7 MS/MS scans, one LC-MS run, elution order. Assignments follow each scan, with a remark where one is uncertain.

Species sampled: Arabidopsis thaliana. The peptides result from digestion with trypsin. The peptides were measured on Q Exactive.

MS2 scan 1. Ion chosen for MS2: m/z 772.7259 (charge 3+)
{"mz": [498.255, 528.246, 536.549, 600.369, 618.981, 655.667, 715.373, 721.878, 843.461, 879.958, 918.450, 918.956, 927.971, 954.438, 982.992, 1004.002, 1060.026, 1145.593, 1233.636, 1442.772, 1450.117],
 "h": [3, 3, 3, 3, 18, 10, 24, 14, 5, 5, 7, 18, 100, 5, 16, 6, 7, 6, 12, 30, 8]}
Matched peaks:
mz,ion
715.37,y6
843.46,y7 +K
1145.59,y10 +STN
1442.77,y13 +PIS
721.88,y13(2+)
927.97,y18(2+)
918.96,y18-H2O(2+)
982.99,y19-H2O(2+)
954.44,b10-NH3
Ranked matches:
1. AVYQPNGGSPISSTNKPISENR (0.60)
2. none of these (0.40)

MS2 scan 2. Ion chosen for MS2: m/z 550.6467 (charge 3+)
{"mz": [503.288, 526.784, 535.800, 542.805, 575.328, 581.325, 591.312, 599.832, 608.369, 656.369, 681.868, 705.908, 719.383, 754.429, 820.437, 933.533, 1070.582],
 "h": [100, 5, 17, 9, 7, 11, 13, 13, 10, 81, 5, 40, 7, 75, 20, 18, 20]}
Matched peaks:
mz,ion
719.38,y6
820.44,y7 +T
933.53,y8 +L
1070.58,y9 +H
535.80,y9(2+)
599.83,y10(2+) +Q
656.37,y11(2+) +L
705.91,y12(2+) +V
754.43,y13(2+) +P
503.29,y13(3+)
526.78,y9-H2O(2+)
591.31,y10-NH3(2+)
575.33,int PVLQH
Ranked matches:
1. AAPVLQHLTKEDLSK (0.99)
Order taken from the database: K10-K15

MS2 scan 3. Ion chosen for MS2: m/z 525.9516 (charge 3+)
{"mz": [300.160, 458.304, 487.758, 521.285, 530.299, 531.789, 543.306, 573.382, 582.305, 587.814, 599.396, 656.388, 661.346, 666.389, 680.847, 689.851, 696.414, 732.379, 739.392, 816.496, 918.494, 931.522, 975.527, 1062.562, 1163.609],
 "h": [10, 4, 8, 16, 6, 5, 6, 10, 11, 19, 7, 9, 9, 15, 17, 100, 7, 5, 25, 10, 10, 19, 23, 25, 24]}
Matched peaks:
mz,ion
599.40,y5
918.49,y8 +GFS[+27.9949]
975.53,y9 +G
1062.56,y10 +S
531.79,y10(2+)
1163.61,y11 +T
582.31,y11(2+)
300.16,b3 +IGE
696.41,y6-H2O
Ranked matches:
1. IGEITSGGFS[+27.9949]PNLKK (0.40)
2. none of these (0.60)

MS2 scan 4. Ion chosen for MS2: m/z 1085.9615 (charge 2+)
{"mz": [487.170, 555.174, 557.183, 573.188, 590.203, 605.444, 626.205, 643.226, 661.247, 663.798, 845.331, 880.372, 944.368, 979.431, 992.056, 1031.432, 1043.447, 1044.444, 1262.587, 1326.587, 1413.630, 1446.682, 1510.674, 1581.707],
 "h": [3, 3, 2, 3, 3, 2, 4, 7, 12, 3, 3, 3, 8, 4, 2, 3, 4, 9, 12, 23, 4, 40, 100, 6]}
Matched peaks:
mz,ion
944.37,y8
1043.45,y9 +V
1326.59,y12 +PSV
663.80,y12(2+)
1413.63,y13 +S
1510.67,y14 +P
1581.71,y15 +A
590.20,b6
661.25,b7 +A
845.33,b9 +PS
880.37,y8-CH4SO
1262.59,y12-CH4SO
1446.68,y14-CH4SO
573.19,b6-NH3
643.23,b7-H2O
Ranked matches:
1. SSGDENAPSPSVVM[+15.9949]DSDFDAK (0.90)
Order taken from the database: S1-N6, P10-V12, M14-K21

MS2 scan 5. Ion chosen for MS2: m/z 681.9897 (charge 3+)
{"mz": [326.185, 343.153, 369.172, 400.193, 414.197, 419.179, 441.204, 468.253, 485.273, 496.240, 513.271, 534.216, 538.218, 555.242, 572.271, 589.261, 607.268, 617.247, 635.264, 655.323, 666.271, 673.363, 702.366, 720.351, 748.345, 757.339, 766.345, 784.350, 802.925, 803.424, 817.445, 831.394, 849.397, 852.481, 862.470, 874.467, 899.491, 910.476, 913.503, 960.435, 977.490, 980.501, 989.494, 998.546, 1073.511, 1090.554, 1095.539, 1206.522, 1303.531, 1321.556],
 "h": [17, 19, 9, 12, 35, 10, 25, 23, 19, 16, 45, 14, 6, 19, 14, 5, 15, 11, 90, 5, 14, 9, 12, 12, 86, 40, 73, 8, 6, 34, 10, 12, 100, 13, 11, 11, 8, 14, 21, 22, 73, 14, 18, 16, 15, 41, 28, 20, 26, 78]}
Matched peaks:
mz,ion
534.22,y4
635.26,y5 +T
748.35,y6 +I
849.40,y7 +T
1206.52,y10 +DNQ
1321.56,y11 +D
766.35,y13(2+) +PL
414.20,b4
513.27,b5 +V
617.25,y5-H2O
831.39,y7-H2O
960.44,y8-NH3
1303.53,y11-H2O
757.34,y13-H2O(2+)
496.24,b5-NH3
485.27,a5
555.24,int PLDDN
Ranked matches:
1. ADLNVPLDDNQTITDDT[+27.9949]R (0.35)
2. none of these (0.65)

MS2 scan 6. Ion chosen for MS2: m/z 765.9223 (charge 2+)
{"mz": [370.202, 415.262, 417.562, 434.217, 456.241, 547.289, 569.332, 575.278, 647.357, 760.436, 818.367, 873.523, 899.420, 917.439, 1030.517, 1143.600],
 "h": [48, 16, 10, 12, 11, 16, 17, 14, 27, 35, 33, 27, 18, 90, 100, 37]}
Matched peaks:
mz,ion
575.28,b6
818.37,b9 +GAD
917.44,b10 +V
1030.52,b11 +I
1143.60,b12 +L
899.42,b10-H2O
547.29,a6
Ranked matches:
1. AEGGFLGADVILQQL (0.75)
2. none of these (0.25)

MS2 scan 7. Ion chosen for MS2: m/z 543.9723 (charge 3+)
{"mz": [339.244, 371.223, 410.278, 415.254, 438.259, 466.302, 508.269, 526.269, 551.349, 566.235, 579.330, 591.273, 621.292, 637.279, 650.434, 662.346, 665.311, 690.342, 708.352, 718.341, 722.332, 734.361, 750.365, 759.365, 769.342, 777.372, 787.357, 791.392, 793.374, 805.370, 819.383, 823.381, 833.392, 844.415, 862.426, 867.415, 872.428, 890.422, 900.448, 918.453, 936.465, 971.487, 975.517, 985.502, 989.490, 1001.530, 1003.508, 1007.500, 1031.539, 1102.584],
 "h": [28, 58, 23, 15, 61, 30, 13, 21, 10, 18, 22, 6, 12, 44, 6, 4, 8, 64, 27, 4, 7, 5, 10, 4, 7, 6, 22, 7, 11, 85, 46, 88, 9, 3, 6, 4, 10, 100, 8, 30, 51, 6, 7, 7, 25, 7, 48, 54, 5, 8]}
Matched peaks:
mz,ion
415.25,y4
867.42,y8
466.30,b5
650.43,b7 +IA
1031.54,b10 +LD[+23.9581]E
1102.58,b11 +A
Ranked matches:
1. VLPGVIALDEAIPVTV with an aluminium ion in place of three protons (+23.958 Da) (unlocalised) (0.40)
2. none of these (0.60)